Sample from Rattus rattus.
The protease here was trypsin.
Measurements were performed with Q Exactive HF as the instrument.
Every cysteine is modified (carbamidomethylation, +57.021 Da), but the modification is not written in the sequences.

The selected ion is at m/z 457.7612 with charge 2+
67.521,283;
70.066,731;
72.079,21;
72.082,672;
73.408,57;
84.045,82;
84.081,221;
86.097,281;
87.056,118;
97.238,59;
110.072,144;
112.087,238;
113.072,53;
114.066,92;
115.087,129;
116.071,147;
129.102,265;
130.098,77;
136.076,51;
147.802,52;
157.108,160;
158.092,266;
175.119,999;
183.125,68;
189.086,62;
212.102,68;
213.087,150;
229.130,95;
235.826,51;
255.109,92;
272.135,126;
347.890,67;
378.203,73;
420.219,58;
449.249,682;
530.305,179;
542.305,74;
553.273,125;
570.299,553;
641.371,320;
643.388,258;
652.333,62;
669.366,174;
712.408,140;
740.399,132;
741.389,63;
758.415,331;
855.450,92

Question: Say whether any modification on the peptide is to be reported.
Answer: No, there is none to report.

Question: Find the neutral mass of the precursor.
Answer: The calculation (m/z − 1.00728) × 2 returns 913.508 Da.

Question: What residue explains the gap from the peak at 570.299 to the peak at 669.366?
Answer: The gap equals 99.067 and corresponds to valine (V), which has a residue mass of 99.068.

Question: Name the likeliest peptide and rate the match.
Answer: RDLANVAR
Conf.: 99%

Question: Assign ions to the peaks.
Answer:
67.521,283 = unassigned;
70.066,731 = unassigned;
72.079,21 = unassigned;
72.082,672 = V immonium;
73.408,57 = unassigned;
84.045,82 = unassigned;
84.081,221 = unassigned;
86.097,281 = L/I immonium;
87.056,118 = N immonium;
97.238,59 = unassigned;
110.072,144 = unassigned;
112.087,238 = R-NH3 immonium;
113.072,53 = unassigned;
114.066,92 = unassigned;
115.087,129 = unassigned;
116.071,147 = unassigned;
129.102,265 = unassigned;
130.098,77 = unassigned;
136.076,51 = unassigned;
147.802,52 = unassigned;
157.108,160 = y1-H2O;
158.092,266 = y1-NH3;
175.119,999 = y1;
183.125,68 = unassigned;
189.086,62 = unassigned;
212.102,68 = unassigned;
213.087,150 = unassigned;
229.130,95 = y2-NH3;
235.826,51 = unassigned;
255.109,92 = b2-NH3;
272.135,126 = b2;
347.890,67 = unassigned;
378.203,73 = unassigned;
420.219,58 = unassigned;
449.249,682 = p-NH3 2+;
530.305,179 = y5;
542.305,74 = a5;
553.273,125 = b5-NH3;
570.299,553 = b5;
641.371,320 = a6;
643.388,258 = y6;
652.333,62 = unassigned;
669.366,174 = b6;
712.408,140 = a7;
740.399,132 = b7;
741.389,63 = y7-NH3;
758.415,331 = y7;
855.450,92 = unassigned

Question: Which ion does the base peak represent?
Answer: m/z 175.119 is identified as y1, representing the last residue (R), charge 1+.

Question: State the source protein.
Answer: Thrombospondin-1 (Thbs1, A0A0G2JV24, Rattus norvegicus), residues 189 to 196.